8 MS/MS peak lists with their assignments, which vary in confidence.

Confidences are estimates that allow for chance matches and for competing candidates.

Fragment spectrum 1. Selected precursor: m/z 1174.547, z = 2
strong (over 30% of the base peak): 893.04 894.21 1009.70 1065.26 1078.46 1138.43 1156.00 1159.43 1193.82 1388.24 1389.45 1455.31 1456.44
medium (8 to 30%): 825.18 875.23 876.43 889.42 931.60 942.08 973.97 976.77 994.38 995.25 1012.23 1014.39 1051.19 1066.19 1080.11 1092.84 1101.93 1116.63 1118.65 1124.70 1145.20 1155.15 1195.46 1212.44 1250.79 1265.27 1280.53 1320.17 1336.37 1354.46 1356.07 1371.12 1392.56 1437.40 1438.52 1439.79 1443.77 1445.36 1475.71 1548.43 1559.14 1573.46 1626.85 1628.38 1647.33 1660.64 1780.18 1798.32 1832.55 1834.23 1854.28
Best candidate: DTSVLGESGGGPPEATPGTSQFEK - 90%
Explained intensity: 29%
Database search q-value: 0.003
Measured neutral mass: 2347.079 Da
Interpreted peaks: 875.23 is y_8-H2O or a_10, 893.04 is y_8, 942.08 is b_11-H2O, 994.38 is y_9, 1065.26 is y_10, 1066.19 is y_10+i, 1265.27 is b_14-H2O, 1336.37 is b_15-H2O, 1354.46 is b_15, 1388.24 is y_13, 1437.40 is b_16-H2O, 1438.52 is b_16-H2O+i, 1445.36 is y_14, 1455.31 is b_16, 1456.44 is b_16+i, 1832.55 is y_19

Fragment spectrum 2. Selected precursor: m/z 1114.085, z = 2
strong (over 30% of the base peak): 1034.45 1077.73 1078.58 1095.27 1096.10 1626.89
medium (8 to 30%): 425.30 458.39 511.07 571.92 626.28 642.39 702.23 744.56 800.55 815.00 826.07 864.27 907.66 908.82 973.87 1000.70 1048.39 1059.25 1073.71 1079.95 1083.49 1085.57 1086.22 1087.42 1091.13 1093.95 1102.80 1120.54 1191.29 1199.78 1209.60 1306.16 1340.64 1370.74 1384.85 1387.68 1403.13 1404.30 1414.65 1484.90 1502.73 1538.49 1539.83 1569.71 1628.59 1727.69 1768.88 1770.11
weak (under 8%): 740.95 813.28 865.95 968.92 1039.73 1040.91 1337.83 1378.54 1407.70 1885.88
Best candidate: VGDNITSGPDASISVGNALPLTK at M+1 - 70% / something unlisted - 30%
Measured neutral mass: 2226.155 Da (M+1 peak)
Interpreted peaks: 458.39 is y_4, 642.39 is y_6, 744.56 is b_8, 968.92 is y_20-H2O²⁺, 1199.78 is y_12, 1209.60 is b_13-H2O, 1539.83 is y_16, 1626.89 is y_17, 1727.69 is y_18, 1768.88 is b_19

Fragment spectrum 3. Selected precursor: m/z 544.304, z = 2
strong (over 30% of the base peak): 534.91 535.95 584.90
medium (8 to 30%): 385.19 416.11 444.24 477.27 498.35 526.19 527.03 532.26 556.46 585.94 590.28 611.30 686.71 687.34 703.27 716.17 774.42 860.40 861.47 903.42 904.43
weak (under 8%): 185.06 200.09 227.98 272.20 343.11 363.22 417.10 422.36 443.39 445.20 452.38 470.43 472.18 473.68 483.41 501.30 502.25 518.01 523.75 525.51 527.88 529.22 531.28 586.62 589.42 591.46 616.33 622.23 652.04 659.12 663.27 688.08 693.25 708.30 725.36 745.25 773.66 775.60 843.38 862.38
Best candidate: AIEALLNSEK - 99%
Explained intensity: 26%
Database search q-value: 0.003
Measured neutral mass: 1086.593 Da
Interpreted peaks: 185.06 is b_2, 363.22 is y_3, 385.19 is b_4, 477.27 is y_4, 498.35 is b_5, 534.91 is parent-H2O²⁺, 590.28 is y_5, 591.46 is y_5+i, 611.30 is b_6, 703.27 is y_6, 708.30 is b_7-NH3, 725.36 is b_7, 774.42 is y_7, 775.60 is y_7+i, 903.42 is y_8

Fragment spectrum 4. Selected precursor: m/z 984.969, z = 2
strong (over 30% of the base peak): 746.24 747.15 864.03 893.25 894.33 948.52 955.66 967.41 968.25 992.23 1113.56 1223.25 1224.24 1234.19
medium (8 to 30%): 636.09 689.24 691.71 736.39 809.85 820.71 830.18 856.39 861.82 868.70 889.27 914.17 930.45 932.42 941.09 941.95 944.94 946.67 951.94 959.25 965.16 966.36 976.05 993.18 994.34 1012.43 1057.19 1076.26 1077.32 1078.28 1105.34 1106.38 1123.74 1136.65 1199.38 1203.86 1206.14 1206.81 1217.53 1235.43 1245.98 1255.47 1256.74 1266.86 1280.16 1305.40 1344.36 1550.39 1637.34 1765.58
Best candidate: M[+15.9949]VSSGDAAEIVFGGQTQAGK - 90%
Explained intensity: 34%
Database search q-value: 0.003
Measured neutral mass: 1967.923 Da
Interpreted peaks: 636.09 is a_7, 689.24 is y_7, 746.24 is y_8, 861.82 is y_18²⁺, 864.03 is b_9, 893.25 is y_9, 894.33 is y_9+i, 959.25 is b_10-H2O, 976.05 is parent-H2O²⁺, 992.23 is y_10, 993.18 is y_10+i, 1076.26 is b_11, 1105.34 is y_11, 1106.38 is y_11+i, 1223.25 is b_12, 1234.19 is y_12, 1280.16 is b_13, 1305.40 is y_13, 1765.58 is b_18

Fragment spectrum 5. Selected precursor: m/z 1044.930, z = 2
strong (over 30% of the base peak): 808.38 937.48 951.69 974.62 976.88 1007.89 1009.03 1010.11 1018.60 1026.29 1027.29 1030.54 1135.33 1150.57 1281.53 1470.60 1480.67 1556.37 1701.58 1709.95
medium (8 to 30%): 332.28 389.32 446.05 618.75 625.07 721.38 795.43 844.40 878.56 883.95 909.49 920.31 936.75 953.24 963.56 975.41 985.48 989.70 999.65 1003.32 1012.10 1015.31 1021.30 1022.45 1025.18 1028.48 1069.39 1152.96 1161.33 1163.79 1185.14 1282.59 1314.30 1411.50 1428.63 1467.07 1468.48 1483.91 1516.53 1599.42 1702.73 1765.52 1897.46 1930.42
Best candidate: EEAETTFETDQSFGEPSAN - 80% / something unlisted - 20%
Measured neutral mass: 2087.845 Da
Interpreted peaks: 721.38 is y_7, 808.38 is y_8 or b_7, 909.49 is a_8, 937.48 is b_8, 1281.53 is y_12, 1282.59 is y_12+i, 1411.50 is y_13-NH3, 1428.63 is y_13, 1701.58 is b_15, 1702.73 is b_15+i

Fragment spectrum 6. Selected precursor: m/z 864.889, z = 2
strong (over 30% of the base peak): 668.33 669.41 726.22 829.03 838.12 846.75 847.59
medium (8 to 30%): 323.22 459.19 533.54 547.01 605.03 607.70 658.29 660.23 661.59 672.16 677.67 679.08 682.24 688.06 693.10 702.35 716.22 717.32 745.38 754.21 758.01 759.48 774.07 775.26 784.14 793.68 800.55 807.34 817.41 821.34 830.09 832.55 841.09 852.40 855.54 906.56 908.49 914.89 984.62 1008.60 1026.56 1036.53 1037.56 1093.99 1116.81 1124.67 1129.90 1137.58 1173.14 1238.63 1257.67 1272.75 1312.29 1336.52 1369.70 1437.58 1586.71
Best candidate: DYDPTTQYNN[+0.9840]LLDR - 55% / DYDPTTQYN[+0.9840]NLLDR - 40%
Same sequence; the site is what is uncertain.
Measured neutral mass: 1727.763 Da
Interpreted peaks (best match): 668.33 is y_11²⁺, 693.10 is b_6, 726.22 is y_12²⁺, 745.38 is y_6, 807.34 is y_13²⁺, 821.34 is b_7, 908.49 is y_7, 984.62 is b_8, 1036.53 is y_8, 1137.58 is y_9, 1238.63 is y_10

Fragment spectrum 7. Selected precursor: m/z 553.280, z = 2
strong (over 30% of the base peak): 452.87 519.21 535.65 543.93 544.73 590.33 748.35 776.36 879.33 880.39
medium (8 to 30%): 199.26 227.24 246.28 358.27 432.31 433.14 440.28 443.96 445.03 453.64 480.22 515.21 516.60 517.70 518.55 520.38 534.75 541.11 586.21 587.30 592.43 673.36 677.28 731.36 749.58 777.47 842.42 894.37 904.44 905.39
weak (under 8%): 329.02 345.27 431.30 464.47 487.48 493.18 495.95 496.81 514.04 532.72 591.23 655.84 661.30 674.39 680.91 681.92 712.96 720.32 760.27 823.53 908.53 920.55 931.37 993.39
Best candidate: SLQDAASSVAR at M+1 - 60% / SLQ[+0.9840]DAASSVAR - 25% / something unlisted - 15%
A deamidated peptide is hard to tell from a heavier isotope of the unmodified one.
Measured neutral mass: 1104.545 Da (M+1 peak)
Interpreted peaks (best match): 329.02 is b_3, 345.27 is y_3, 432.31 is y_4, 452.87 is y_9²⁺, 515.21 is b_5, 519.21 is y_5, 520.38 is y_5+i, 543.93 is parent-H2O²⁺, 586.21 is b_6, 587.30 is b_6+i, 590.33 is y_6, 591.23 is y_6+i, 661.30 is y_7, 673.36 is b_7, 760.27 is b_8, 776.36 is y_8, 777.47 is y_8+i, 842.42 is b_9-NH3, 904.44 is y_9

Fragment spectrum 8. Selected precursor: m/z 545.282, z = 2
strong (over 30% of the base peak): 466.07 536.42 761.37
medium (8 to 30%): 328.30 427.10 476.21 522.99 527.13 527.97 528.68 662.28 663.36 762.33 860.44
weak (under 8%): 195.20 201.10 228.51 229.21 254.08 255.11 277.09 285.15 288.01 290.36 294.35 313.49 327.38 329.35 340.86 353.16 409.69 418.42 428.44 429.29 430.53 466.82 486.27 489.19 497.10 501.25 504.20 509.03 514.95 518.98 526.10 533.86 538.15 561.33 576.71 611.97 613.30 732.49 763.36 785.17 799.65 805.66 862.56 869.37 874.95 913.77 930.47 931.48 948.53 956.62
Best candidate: DLVVWWDR at M+1 - 98%
Explained intensity: 24%
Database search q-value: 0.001
Measured neutral mass: 1088.549 Da (M+1 peak)
Interpreted peaks: 201.10 is a_2, 229.21 is b_2, 328.30 is b_3, 476.21 is y_3, 613.30 is b_5, 662.28 is y_4, 761.37 is y_5, 762.33 is y_5+i, 860.44 is y_6

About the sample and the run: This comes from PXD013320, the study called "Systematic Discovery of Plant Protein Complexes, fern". Source species: Ceratopteris richardii. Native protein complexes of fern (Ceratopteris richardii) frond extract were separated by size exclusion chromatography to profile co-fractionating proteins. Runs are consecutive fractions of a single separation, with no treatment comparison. The proteins had been digested by trypsin. The peptides were measured on Orbitrap Fusion. Fragment masses are of low resolution, good to about 0.5 m/z.